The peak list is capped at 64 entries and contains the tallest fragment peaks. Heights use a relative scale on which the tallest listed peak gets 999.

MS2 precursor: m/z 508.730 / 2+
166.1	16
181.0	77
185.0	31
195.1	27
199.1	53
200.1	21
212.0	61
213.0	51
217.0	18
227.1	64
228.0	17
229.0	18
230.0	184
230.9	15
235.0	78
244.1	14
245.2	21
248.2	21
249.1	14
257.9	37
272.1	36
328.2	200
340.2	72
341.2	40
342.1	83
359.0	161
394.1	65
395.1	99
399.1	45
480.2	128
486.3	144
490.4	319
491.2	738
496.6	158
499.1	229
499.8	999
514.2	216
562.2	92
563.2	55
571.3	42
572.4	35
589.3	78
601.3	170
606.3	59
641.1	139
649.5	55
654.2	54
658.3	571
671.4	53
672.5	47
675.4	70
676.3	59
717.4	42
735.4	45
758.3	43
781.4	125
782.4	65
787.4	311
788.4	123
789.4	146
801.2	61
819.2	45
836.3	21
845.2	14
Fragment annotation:
181.0: y1 +R[Label:13C(6)]
328.2: y2 +F
514.2: y3 +W
601.3: y4 +S
658.3: y5 +G
787.4: y6 +E
394.1: y6^2
230.0: b2 +DN
359.0: b3 +E
836.3: b7
212.0: b2-H2O
342.1: b3-NH3
399.1: b4-NH3
819.2: b7-NH3
499.8: prec-H2O^2
788.4: y6 13C
Best match: DNEGSWFR[Label:13C(6)]
Conf.: secure, 99%
Runners-up: nothing close
PTMs: a heavy SILAC label on R8
Elemental formula: C38[13C]6H59N13O15
Share of listed intensity explained: 46%
Backbone bonds with an ion: 6 of 7
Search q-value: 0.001
Precursor neutral mass: 1015.445 Da
Residues whose order the peaks leave open: D1-N2

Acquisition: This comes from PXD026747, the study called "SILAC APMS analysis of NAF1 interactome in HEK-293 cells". The sample under study is from Homo sapiens. Proteins were proteolysed with trypsin. Instrument used: LTQ Orbitrap Elite. Fragments were measured at unit resolution, so match them within 0.5 m/z.